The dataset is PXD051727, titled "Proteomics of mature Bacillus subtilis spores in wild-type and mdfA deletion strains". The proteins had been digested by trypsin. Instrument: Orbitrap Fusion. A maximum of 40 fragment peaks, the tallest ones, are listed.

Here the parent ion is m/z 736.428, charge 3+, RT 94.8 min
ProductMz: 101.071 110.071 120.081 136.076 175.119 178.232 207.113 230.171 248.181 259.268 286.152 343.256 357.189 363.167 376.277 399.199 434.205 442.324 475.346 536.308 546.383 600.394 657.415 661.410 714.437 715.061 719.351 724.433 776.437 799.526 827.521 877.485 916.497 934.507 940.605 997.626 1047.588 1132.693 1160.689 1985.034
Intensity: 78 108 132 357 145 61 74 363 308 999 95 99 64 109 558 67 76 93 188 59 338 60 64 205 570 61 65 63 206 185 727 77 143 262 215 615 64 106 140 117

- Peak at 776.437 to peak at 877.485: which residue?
  The step is 101.048; threonine (T) has residue mass 101.048 and matches it.

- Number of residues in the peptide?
  The peptide has 18 residues.

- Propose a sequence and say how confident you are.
  [+229.1629]-LVGTGGLLGYLGTN[+0.9840]DAVK[+229.1629] (0.99)

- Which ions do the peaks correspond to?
  136.076	immonium Y
230.171	intact tag
343.256	b(1)
376.277	y(1)
442.324	b(2)
475.346	y(2)
546.383	y(3)
600.394	b(4)
657.415	b(5)
661.410	y(4)
714.437	b(6)
776.437	y(5)
799.526	a(7)
827.521	b(7)
877.485	y(6)
916.497	y(7)-H2O
934.507	y(7)
940.605	b(8)
997.626	b(9)
1047.588	y(8)
1132.693	a(10)
1160.689	b(10)